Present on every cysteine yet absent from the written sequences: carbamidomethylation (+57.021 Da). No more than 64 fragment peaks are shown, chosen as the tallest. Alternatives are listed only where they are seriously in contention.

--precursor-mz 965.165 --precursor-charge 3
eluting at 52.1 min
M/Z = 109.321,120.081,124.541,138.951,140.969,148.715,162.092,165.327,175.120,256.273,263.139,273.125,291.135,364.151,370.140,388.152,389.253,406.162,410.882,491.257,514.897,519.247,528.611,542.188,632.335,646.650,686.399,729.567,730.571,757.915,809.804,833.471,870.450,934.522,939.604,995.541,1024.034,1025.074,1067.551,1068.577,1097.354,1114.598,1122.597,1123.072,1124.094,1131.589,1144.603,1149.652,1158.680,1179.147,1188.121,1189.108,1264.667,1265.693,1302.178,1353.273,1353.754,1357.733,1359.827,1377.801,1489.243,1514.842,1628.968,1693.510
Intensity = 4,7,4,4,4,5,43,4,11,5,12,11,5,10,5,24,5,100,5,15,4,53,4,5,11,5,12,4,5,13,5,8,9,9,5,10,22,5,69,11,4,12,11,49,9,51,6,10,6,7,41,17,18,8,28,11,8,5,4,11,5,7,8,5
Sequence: [+42.0106]-FTDLIQSGSFQLHLDSKTFPAETIR
ID confidence: highly likely, 90%
Runners-up: -
Mods: acetylation on the N-terminus | Elemental formula: C131H201N33O41 | Calculated monoisotopic mass: 2892.4658 Da | Share of listed intensity explained: 65% | Bonds covered: 11 of 24 | Protein: Thyroglobulin (TG, P01266) | Measured neutral mass: 2892.473 Da
Identified fragments: 406.162 = b3, 1067.551 = y19^2+, 519.247 = b4, 1131.589 = y20^2+, 1123.072 = y20-17^2+, 162.092 = a1, 1188.121 = y21^2+, 1302.178 = y23^2+, 388.152 = b3-18, 1024.034 = y18^2+, 1264.667 = y11, 757.915 = y13^2+, 263.139 = a2, 273.125 = b2-18, 175.120 = y1, 632.335 = b5, 995.541 = y17^2+, 120.081 = F immonium, 291.135 = b2, 389.253 = y3

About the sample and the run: Sample origin: Homo sapiens. Digestion was done with trypsin. Fragmentation: HCD.